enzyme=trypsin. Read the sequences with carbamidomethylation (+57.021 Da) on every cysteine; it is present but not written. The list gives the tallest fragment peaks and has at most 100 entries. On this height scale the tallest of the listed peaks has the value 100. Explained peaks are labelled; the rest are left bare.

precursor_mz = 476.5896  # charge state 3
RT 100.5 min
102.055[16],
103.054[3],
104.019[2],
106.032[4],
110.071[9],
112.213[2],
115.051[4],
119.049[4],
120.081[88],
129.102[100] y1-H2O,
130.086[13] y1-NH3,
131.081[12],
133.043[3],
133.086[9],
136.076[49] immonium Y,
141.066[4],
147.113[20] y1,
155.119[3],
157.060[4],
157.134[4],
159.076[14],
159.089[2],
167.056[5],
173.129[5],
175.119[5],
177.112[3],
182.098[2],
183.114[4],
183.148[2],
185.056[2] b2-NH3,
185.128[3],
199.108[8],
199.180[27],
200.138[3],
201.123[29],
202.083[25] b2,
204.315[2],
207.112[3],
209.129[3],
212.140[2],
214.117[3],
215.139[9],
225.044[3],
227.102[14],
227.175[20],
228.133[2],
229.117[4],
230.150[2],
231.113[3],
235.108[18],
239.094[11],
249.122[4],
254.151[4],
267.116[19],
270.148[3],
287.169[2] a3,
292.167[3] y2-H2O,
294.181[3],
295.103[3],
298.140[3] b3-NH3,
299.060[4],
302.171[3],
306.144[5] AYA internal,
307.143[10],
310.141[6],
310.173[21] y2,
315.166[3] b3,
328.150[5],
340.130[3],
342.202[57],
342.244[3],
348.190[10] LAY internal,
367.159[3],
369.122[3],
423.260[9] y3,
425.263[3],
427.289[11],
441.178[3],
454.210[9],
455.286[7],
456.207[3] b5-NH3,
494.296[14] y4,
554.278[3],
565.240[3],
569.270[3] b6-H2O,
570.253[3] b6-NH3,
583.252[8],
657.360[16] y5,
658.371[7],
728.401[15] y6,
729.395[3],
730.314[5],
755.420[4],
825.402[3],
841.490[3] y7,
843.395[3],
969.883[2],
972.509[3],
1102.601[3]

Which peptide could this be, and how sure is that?
SNISANLAYALYK [0.99]

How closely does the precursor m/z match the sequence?
The mass error is +0.9 ppm, as the calculated m/z is 476.5892.

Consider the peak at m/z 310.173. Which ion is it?
The peak at m/z 310.173 belongs to y2, i.e. the last 2 residues (YK), charge 1+.

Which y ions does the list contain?
y1, y2, y3, y4, y5, y6 and y7.